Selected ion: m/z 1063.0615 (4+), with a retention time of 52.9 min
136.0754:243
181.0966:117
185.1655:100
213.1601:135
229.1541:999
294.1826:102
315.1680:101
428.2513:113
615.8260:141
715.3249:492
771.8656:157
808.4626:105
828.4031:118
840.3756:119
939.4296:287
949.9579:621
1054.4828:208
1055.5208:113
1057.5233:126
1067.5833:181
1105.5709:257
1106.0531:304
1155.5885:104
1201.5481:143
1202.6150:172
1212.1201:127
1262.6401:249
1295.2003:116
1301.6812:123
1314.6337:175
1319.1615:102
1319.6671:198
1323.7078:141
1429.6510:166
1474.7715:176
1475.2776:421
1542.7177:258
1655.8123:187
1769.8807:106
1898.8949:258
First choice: VILGNTLNGANYAPTILTNVTEDMPVFKEETFGPVAAITK (60%)
Marked peaks: [(1475.2776, "y27++ isotope"), (1105.5709, "y20++"), (1262.6401, "y12+"), (136.0754, "immonium Y"), (1319.6671, "y24++ isotope"), (1067.5833, "b11+"), (1474.7715, "y27++"), (213.1601, "b2+"), (1212.1201, "y22++"), (1301.6812, "b13+"), (428.2513, "int LTNV"), (1769.8807, "y33++"), (808.4626, "b8-NH3+"), (1319.1615, "y24++"), (315.1680, "int TNV"), (185.1655, "a2+")]

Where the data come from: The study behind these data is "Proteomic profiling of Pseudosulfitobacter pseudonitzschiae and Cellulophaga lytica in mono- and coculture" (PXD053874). Species in the dataset: Cellulophaga lytica and Pseudosulfitobacter pseudonitzschiae. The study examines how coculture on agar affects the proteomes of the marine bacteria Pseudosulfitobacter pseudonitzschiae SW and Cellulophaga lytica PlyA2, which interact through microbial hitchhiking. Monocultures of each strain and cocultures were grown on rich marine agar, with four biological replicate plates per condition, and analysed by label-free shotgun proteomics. Sample conditions: material: cells from agar colonies; medium: RMAR agar (1.2% agar). The digesting enzyme was trypsin. MS/MS on Orbitrap Exploris 480, fragmentation by HCD.